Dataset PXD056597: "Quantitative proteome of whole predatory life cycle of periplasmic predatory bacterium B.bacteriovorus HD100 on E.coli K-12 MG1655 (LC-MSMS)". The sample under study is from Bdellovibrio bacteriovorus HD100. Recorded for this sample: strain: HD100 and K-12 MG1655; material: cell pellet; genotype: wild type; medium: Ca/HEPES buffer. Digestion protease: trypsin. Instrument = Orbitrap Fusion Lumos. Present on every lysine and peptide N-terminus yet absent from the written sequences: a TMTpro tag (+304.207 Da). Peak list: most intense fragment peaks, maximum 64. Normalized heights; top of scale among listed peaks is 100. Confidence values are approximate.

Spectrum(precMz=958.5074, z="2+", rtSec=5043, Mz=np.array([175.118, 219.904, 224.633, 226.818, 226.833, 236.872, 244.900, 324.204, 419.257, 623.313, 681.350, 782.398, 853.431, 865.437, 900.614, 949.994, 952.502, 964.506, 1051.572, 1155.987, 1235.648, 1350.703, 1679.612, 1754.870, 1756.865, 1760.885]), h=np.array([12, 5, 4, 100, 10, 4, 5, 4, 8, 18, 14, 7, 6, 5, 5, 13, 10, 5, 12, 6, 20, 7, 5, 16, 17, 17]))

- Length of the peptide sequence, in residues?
  It contains 14 residues.

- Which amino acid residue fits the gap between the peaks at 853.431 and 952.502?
  The spacing comes out at 99.071. That corresponds to valine (V), residue mass 99.068.

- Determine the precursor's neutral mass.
  Result 1915.000 Da; calc: (m/z − 1.00728) × 2.

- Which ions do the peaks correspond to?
  175.118 y1 | 419.257 b1 | 623.313 y5 | 681.350 b3 | 782.398 b4 | 853.431 b5 | 865.437 y7 | 949.994 precursor-NH3²⁺ | 952.502 b6 | 964.506 y8 | 1051.572 b7 | 1235.648 y11

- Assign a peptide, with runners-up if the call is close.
  1. NFDTAVVLEGIYDR (99%)